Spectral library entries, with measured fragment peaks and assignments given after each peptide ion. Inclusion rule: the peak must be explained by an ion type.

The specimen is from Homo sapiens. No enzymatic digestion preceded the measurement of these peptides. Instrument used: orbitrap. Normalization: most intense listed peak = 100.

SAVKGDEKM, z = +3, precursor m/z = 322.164
1) 131.082 <100> = a2
2) 143.118 <49> = internal AV-CO
3) 150.059 <22> = y1
4) 159.077 <19> = b2
5) 171.113 <7> = internal AV
6) 173.056 <6> = internal GD
7) 228.171 <4> = internal VK
8) 240.135 <40> = b3-H2O
9) 258.144 <6> = b3
10) 278.154 <20> = y2
11) 301.151 <18> = internal KGD
12) 302.100 <5> = internal GDE
13) 389.186 <13> = y3-H2O
14) 400.220 <6> = internal VKGD
15) 407.197 <14> = y3
16) 430.194 <17> = internal KGDE
17) 540.279 <6> = b6-H2O
18) 558.289 <36> = b6
19) 561.236 <7> = y5-H2O
20) 579.246 <46> = y5
21) 690.322 <24> = y6-NH3
22) 707.341 <74> = y6
23) 806.412 <10> = y7
Estimated confidence: 99%

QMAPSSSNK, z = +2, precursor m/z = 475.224
1) 70.066 <18> = immonium P
2) 84.045 <4> = immonium Q-NH3
3) 84.081 <22> = immonium K-NH3
4) 129.103 <36> = y1-H2O
5) 130.086 <4> = y1-NH3
6) 147.113 <6> = y1
7) 232.112 <5> = a2
8) 242.096 <9> = b2-H2O
9) 243.080 <4> = b2-NH3
10) 260.107 <7> = b2
11) 261.156 <3> = y2
12) 313.133 <8> = b3-H2O
13) 331.143 <5> = b3
14) 348.187 <3> = y3
15) 435.220 <7> = y4
16) 522.252 <12> = y5
17) 619.305 <100> = y6
18) 690.342 <23> = y7
19) 821.380 <28> = y8
Estimated confidence: 99%

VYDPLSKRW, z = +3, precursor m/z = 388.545
1) 136.076 <93> = immonium Y
2) 159.092 <6> = immonium W
3) 205.098 <5> = y1
4) 235.145 <6> = a2
5) 576.327 <62> = y4
6) 689.412 <47> = y5
7) 786.465 <100> = y6
Estimated confidence: 99%

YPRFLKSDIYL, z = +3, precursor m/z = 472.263
1) 120.081 <6> = immonium F
2) 132.102 <49> = y1
3) 136.076 <100> = immonium Y
4) 295.165 <8> = y2
5) 649.380 <8> = a5
6) 677.375 <23> = b5
7) 805.475 <17> = b6
8) 989.514 <18> = b8-H2O
9) 1007.531 <74> = b8
10) 1092.618 <60> = a9
11) 1102.601 <6> = b9-H2O
12) 1120.616 <42> = b9
Estimated confidence: 99%

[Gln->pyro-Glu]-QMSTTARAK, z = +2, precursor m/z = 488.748
1) 84.081 <11> = immonium K-NH3
2) 129.102 <11> = y1-H2O
3) 130.087 <2> = y1-NH3
4) 147.113 <4> = y1
5) 215.085 <2> = a2
6) 243.080 <2> = b2
7) 330.112 <2> = b3
8) 374.251 <2> = y3
9) 413.149 <3> = b4-H2O
10) 445.288 <9> = y4
11) 514.197 <2> = b5-H2O
12) 546.335 <15> = y5
13) 647.383 <12> = y6
14) 716.400 <2> = y7-H2O
15) 734.416 <11> = y7
16) 759.345 <2> = b7
17) 830.382 <2> = b8
18) 976.483 <100> = parent
Estimated confidence: 99%

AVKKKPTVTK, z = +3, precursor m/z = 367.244
1) 84.081 <88> = immonium K-NH3
2) 129.102 <91> = y1-H2O
3) 130.086 <10> = y1-NH3
4) 143.118 <52> = a2
5) 147.113 <14> = y1
6) 171.113 <11> = b2
7) 226.155 <5> = internal KP
8) 248.161 <9> = y2
9) 257.197 <11> = internal KK
10) 347.229 <4> = y3
11) 385.292 <5> = internal KKK
12) 448.277 <4> = y4
13) 456.304 <7> = y8-H2O^2
14) 456.800 <9> = y8-NH3^2
15) 527.319 <4> = y5-H2O
16) 545.330 <37> = y5
17) 655.414 <7> = y6-H2O
18) 673.425 <12> = y6
19) 736.476 <11> = b7-NH3
20) 783.510 <6> = y7-H2O
21) 801.518 <26> = y7
22) 912.588 <6> = y8-NH3
23) 929.613 <57> = y8
24) 953.617 <4> = b9
25) 1028.682 <9> = y9
26) 1099.719 <100> = parent
Estimated confidence: 99%